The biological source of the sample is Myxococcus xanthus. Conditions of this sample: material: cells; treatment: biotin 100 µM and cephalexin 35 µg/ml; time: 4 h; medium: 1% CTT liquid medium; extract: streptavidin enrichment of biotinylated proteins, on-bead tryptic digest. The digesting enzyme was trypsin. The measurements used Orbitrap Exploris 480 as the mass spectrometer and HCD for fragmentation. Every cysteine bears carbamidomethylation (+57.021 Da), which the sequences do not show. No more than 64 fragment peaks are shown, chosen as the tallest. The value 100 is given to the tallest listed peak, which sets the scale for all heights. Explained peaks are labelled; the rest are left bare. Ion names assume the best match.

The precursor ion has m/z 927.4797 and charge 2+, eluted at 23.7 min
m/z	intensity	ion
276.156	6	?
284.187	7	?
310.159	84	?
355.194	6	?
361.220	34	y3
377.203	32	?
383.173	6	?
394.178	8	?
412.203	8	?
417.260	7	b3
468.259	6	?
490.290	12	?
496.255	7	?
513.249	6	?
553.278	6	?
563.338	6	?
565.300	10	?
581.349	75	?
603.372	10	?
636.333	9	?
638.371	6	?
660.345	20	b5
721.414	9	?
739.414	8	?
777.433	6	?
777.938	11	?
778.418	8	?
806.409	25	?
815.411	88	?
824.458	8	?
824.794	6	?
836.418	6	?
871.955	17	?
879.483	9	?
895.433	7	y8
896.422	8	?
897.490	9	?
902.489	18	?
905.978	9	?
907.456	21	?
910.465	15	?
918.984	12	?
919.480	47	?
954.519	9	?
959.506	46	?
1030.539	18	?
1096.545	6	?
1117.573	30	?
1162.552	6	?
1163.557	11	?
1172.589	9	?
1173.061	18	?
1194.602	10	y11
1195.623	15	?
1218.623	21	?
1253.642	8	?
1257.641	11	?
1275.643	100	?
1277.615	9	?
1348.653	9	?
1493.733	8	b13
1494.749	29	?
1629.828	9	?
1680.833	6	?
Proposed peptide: FLRQDVTVFNTGDSVR - 0.90
Formula: C81H128N24O26
Intensity explained: 8%
Protein: Large ribosomal subunit protein bL19 (rplS, Q1D6I1)
Position in protein: 13-28
Order not shown by the fragments: F1-R3, Q4-D5, V6-V8, F9-D13, S14-R16